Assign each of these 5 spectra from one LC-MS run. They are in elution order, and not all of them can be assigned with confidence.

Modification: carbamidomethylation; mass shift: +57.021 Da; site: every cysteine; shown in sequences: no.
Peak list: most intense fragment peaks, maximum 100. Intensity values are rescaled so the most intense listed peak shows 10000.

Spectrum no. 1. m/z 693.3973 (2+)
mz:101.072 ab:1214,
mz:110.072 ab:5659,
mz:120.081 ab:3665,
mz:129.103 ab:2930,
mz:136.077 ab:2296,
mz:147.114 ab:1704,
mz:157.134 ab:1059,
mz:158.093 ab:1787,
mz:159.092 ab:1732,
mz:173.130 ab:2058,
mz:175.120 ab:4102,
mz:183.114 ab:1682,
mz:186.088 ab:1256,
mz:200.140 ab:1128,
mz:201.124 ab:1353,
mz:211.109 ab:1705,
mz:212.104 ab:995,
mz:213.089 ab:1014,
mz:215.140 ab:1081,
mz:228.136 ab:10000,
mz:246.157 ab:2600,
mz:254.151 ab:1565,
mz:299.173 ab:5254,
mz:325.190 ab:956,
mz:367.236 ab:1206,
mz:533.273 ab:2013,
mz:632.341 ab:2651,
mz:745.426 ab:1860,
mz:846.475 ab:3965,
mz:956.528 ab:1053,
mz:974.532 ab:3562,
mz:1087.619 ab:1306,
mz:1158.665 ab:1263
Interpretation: LNALQTIVSAEAR (prob. 99%)
Theoretical neutral mass: 1384.7674 Da
Matched intensity: 62%
Cleavages seen: 9 of 12
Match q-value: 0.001
From protein: Succinate dehydrogenase flavoprotein subunit 1 SDH1 (CSKR_112810, A0A8T1MTS0)
Location: 560-572
Organism: Clonorchis sinensis
Peaks accounted for:
175.120 → y1
246.157 → y2
533.273 → y5
632.341 → y6
745.426 → y7
846.475 → y8
974.532 → y9
1087.619 → y10
1158.665 → y11
228.136 → b2
299.173 → b3
158.093 → y1-NH3
956.528 → y9-H2O
211.109 → b2-NH3
200.140 → a2
186.088 → internal NA
215.140 → internal TI
101.072 → immonium Q

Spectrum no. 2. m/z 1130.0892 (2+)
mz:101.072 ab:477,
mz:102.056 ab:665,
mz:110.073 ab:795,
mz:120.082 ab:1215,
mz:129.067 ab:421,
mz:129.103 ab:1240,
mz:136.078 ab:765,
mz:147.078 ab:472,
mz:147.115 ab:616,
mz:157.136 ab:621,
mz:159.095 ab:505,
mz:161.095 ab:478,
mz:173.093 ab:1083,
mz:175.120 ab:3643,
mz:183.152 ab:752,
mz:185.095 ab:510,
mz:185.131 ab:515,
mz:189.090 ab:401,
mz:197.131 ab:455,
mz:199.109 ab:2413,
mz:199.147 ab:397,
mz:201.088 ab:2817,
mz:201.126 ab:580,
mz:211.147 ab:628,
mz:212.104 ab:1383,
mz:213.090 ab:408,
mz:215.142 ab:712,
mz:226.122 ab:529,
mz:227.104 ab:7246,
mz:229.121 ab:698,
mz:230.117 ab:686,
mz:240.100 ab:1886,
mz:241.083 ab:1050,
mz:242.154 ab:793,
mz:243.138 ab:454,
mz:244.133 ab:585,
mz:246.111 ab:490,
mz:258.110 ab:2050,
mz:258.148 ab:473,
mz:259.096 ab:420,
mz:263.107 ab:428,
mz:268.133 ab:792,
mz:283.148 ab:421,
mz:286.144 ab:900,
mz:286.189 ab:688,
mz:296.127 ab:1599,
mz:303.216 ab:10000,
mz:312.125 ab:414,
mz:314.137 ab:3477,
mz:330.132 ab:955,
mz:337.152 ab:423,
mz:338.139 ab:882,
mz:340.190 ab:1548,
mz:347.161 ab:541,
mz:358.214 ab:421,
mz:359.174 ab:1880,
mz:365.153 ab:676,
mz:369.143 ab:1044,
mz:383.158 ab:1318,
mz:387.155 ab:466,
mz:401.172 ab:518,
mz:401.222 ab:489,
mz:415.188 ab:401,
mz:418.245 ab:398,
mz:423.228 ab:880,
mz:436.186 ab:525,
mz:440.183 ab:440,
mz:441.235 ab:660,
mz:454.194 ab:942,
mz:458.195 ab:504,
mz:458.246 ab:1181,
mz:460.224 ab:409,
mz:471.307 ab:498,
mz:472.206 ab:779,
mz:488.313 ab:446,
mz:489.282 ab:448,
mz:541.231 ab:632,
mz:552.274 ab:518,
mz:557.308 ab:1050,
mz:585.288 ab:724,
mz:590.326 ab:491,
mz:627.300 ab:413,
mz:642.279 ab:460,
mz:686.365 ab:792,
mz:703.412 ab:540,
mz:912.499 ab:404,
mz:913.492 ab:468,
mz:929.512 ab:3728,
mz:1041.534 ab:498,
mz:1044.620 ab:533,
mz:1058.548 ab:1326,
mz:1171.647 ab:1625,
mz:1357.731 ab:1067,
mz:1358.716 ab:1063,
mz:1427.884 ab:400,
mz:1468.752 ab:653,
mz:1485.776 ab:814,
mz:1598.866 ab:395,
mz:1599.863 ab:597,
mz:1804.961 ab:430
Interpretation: TSPESSALQWLEPELTADKR at M+1 (prob. 99%)
Theoretical neutral mass: 2257.1226 Da
Matched intensity: 44%
Cleavages seen: 15 of 19
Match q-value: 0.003
From protein: Leukotriene-A4 hydrolase (CLF_103297, G7Y9I2)
Location: 107-126
Organism: Clonorchis sinensis
Peaks accounted for:
175.120 → y1
303.216 → y2
418.245 → y3
489.282 → y4
590.326 → y5
703.412 → y6
929.512 → y8
1058.548 → y9
1171.647 → y10
1357.731 → y11
1485.776 → y12
1598.866 → y13
189.090 → b2
286.144 → b3
415.188 → b4
286.189 → y2-NH3
401.222 → y3-NH3
912.499 → y8-NH3
1041.534 → y9-NH3
1468.752 → y12-NH3
913.492 → y16-H2O++
268.133 → b3-H2O
642.279 → b7-H2O
161.095 → a2
258.148 → a3
246.111 → internal SSA
296.127 → internal SPE-H2O
314.137 → internal SPE
340.190 → internal LEP
401.172 → internal SPES
441.235 → internal PELT
472.206 → internal PESSA
585.288 → internal PESSAL
627.300 → internal PELTAD
101.072 → immonium Q
102.056 → immonium E
159.095 → immonium W
1599.863 → y13 iso1

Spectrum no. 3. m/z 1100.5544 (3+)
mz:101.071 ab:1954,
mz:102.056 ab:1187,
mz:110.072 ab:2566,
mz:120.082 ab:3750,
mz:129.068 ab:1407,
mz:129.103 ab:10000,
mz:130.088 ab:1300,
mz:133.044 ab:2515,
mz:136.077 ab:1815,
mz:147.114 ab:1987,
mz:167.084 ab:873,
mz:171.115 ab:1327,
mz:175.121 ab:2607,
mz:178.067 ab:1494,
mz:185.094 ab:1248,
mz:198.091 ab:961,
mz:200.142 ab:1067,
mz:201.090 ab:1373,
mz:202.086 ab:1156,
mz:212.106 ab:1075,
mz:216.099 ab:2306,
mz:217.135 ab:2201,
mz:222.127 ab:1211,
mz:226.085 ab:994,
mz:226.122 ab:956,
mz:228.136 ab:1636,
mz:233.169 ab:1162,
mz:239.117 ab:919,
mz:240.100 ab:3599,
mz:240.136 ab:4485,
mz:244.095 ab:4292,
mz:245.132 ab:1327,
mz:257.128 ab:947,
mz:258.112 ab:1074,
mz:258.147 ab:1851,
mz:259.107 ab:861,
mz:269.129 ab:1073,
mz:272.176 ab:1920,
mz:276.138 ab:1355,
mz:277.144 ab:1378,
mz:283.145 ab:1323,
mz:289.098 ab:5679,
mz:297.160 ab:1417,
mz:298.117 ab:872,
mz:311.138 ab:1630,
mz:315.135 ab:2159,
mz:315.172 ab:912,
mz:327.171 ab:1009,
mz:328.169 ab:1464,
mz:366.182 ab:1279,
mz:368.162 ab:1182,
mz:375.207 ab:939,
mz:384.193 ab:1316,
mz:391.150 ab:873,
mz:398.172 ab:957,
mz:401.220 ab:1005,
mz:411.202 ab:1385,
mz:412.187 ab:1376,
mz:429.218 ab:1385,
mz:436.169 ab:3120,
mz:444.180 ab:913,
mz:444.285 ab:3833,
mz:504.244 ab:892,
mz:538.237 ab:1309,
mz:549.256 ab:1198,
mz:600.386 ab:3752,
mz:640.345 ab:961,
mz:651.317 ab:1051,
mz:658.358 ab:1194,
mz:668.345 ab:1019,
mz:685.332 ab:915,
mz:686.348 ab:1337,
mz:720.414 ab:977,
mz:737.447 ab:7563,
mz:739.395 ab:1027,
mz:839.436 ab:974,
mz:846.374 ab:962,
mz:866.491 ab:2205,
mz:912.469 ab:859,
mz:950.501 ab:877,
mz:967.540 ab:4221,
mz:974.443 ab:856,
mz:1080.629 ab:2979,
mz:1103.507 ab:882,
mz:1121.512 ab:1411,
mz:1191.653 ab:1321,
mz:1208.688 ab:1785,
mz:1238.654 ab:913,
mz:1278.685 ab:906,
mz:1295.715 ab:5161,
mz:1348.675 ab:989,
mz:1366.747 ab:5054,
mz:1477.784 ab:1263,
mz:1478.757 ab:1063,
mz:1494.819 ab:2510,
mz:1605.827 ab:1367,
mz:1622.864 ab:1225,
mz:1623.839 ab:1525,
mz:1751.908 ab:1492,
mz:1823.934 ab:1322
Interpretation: EKGNSGICQFINEAEQQASQLTEHRPSIK (prob. 99%)
Theoretical neutral mass: 3298.6001 Da
Matched intensity: 74%
Cleavages seen: 20 of 28
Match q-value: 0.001
Peaks accounted for:
147.114 → y1
444.285 → y4
600.386 → y5
737.447 → y6
866.491 → y7
967.540 → y8
1080.629 → y9
1208.688 → y10
1295.715 → y11
1366.747 → y12
1494.819 → y13
1622.864 → y14
1751.908 → y15
258.147 → b2
315.172 → b3
429.218 → b4
686.348 → b7
846.374 → b8
974.443 → b9
1121.512 → b10
129.103 → y1-H2O
130.088 → y1-NH3
720.414 → y6-NH3
950.501 → y8-NH3
1191.653 → y10-NH3
1278.685 → y11-NH3
1477.784 → y13-NH3
739.395 → y13-NH3++
1605.827 → y14-NH3
240.136 → b2-H2O
297.160 → b3-H2O
411.202 → b4-H2O
412.187 → b4-NH3
668.345 → b7-H2O
1103.507 → b10-H2O
102.056 → a1
401.220 → a4
658.358 → a7
167.084 → internal PS-H2O
171.115 → internal GI
185.094 → internal PS
198.091 → internal SQ-H2O
200.142 → internal IN-CO
201.090 → internal EA
202.086 → internal NS
216.099 → internal SQ
226.085 → internal NE-H2O
228.136 → internal IN
240.100 → internal EQ-H2O
244.095 → internal NE
257.128 → internal QQ
258.112 → internal EQ
259.107 → internal GNS
276.138 → internal QF
289.098 → internal CQ
315.135 → internal NEA
375.207 → internal FIN
436.169 → internal CQF
549.256 → internal ICQF
101.071 → immonium Q
110.072 → immonium H
120.082 → immonium F
133.044 → immonium C(cam)

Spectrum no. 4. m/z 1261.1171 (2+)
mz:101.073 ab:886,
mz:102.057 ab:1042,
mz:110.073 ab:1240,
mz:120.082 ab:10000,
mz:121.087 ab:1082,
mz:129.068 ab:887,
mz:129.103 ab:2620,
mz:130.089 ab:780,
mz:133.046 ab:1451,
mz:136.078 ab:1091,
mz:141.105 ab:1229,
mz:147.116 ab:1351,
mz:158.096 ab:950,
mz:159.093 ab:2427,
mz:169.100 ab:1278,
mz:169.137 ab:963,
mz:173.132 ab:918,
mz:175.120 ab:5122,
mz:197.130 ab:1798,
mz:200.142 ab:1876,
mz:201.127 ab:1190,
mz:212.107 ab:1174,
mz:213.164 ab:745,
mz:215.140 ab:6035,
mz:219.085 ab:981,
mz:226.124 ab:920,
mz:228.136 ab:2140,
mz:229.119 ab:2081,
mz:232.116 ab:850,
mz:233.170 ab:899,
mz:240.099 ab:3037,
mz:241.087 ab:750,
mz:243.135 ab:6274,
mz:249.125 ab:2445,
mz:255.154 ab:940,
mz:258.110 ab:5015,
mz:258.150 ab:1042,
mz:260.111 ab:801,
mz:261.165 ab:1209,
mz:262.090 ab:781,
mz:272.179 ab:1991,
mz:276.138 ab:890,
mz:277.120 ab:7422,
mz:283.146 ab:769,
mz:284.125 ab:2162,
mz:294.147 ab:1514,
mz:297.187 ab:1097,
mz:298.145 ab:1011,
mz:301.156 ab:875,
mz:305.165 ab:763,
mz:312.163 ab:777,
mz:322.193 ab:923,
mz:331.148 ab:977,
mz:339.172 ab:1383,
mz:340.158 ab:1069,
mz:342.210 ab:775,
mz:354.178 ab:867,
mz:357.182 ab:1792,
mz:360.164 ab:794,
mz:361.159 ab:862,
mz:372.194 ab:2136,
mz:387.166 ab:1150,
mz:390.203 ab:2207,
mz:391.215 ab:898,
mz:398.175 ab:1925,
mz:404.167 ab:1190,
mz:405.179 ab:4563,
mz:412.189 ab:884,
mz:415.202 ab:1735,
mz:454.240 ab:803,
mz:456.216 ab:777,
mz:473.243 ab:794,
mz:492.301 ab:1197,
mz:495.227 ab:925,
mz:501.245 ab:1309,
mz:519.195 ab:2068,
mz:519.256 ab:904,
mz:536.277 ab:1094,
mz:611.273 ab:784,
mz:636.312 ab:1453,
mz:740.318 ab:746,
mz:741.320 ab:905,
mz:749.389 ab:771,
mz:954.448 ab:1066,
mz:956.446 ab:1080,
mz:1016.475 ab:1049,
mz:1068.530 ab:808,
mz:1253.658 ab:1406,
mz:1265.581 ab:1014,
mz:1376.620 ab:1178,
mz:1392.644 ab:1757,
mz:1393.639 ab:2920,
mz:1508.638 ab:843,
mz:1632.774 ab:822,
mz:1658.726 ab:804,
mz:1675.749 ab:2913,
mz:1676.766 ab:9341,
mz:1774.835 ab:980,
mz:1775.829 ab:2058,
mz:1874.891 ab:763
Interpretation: ELFEQVVPADQ[Deamidated]TFGSGYCGLFR (prob. 35%)
Peaks accounted for:
175.120 → y1
322.193 → y2
492.301 → y4
1016.475 → y9
1393.639 → y12
1508.638 → y13
1676.766 → y15
1775.829 → y16
1874.891 → y17
243.135 → b2
390.203 → b3
519.256 → b4
158.096 → y1-NH3
305.165 → y2-NH3
1376.620 → y12-NH3
1658.726 → y15-H2O
372.194 → b3-H2O
501.245 → b4-H2O
1632.774 → b15-NH3
102.057 → a1
215.140 → a2
284.125 → internal PAD
331.148 → internal CGL
339.172 → internal EQV-H2O
357.182 → internal EQV
405.179 → internal FEQ
101.073 → immonium Q
120.082 → immonium F
133.046 → immonium C(cam)
136.078 → immonium Y
121.087 → immonium F iso1

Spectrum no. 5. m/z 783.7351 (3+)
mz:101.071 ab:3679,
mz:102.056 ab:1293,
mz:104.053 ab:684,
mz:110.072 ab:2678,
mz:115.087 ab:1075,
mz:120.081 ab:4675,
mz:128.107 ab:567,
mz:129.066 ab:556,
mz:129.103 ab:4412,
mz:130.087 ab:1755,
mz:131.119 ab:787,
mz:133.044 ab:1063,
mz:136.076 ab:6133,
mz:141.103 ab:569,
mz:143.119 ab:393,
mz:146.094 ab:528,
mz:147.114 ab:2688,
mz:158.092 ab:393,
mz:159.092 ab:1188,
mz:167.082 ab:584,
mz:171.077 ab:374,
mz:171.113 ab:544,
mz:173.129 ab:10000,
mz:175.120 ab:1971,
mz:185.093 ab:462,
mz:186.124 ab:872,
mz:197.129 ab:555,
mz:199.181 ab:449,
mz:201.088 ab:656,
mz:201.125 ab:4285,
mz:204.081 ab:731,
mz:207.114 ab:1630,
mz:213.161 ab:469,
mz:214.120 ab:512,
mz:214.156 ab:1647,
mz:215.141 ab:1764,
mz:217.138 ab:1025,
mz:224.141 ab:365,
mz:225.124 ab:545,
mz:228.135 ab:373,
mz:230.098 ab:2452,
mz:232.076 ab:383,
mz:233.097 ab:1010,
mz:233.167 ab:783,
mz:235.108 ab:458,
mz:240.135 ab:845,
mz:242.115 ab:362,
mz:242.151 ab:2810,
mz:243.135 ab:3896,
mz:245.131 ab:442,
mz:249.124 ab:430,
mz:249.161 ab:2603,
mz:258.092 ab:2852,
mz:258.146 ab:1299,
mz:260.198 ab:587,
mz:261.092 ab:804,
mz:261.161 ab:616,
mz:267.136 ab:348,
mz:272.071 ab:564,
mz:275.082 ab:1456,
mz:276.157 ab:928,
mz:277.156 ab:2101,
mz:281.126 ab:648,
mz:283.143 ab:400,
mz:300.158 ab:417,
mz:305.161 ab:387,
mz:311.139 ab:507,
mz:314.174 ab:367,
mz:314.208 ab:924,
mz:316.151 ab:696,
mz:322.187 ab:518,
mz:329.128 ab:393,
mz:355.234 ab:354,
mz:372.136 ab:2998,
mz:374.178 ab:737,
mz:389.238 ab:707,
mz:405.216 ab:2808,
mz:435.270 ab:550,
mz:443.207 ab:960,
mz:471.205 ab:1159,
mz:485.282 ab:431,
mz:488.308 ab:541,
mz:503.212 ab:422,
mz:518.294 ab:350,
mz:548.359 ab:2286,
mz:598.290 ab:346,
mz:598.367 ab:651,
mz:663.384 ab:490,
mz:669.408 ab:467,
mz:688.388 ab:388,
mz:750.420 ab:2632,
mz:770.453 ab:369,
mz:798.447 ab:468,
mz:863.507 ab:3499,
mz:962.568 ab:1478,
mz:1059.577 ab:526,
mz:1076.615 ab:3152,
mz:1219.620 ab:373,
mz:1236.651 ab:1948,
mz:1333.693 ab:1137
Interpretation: SILEMLQCASDDGKLEAVLEK (prob. 75%)
Peaks accounted for:
147.114 → y1
276.157 → y2
389.238 → y3
488.308 → y4
688.388 → y6
201.125 → b2
314.208 → b3
129.103 → y1-H2O
130.087 → y1-NH3
258.146 → y2-H2O
485.282 → y9-NH3++
173.129 → a2
101.071 → immonium Q
102.056 → immonium E
104.053 → immonium M
133.044 → immonium C(cam)

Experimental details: The study covers Rattus norvegicus and Clonorchis sinensis. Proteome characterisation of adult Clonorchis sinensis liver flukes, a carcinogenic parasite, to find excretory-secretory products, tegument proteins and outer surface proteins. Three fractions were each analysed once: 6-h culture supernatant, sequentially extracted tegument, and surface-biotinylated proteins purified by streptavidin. Sample details: time: adult stage. The peptides result from digestion with trypsin. Spectra from LTQ Orbitrap Elite.